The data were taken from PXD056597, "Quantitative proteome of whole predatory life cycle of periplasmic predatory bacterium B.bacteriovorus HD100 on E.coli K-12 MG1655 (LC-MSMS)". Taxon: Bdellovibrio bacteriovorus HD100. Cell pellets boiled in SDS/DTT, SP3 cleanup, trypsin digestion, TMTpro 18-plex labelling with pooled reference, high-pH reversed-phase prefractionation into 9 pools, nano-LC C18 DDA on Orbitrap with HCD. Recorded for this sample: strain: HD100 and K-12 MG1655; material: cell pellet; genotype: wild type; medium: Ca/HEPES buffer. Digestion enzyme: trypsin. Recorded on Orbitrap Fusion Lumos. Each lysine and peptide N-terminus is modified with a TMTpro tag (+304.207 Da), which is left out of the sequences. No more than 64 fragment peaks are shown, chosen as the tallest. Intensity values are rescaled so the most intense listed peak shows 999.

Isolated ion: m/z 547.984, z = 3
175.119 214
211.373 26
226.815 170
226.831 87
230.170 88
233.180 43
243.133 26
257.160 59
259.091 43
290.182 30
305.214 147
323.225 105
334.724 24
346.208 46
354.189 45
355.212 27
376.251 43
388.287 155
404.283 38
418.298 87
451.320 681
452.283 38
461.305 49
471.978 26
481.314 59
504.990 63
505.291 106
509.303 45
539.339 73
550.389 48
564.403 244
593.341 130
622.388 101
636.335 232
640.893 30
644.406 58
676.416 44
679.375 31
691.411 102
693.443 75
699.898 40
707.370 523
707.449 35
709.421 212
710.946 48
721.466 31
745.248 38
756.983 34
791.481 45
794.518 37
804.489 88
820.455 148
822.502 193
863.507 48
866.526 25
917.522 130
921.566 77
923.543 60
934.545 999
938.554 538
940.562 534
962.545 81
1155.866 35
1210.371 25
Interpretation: AEMALEELK 99%
Modifications: only the fixed ones
Monoisotopic mass: 1640.9304 Da
Explained intensity: 29%
Cleavages seen: 8 of 8
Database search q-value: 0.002
Organism: Bdellovibrio bacteriovorus
Observed mass: 1640.930 Da
Annotation:
  305.214 whole tag
  376.251 b1+
  451.320 y1+
  505.291 b2+
  564.403 y2+
  636.335 b3+
  676.416 y3-NH3+
  679.375 a4+
  693.443 y3+
  707.370 b4+
  820.455 b5+
Probable second peptide in the scan: FGLSLVR (2+), giving y1+ 175.119, b2+ 509.303, b3+ 622.388, y6+ 644.406, b4+ 709.421, b5+ 822.502, b6+ 921.566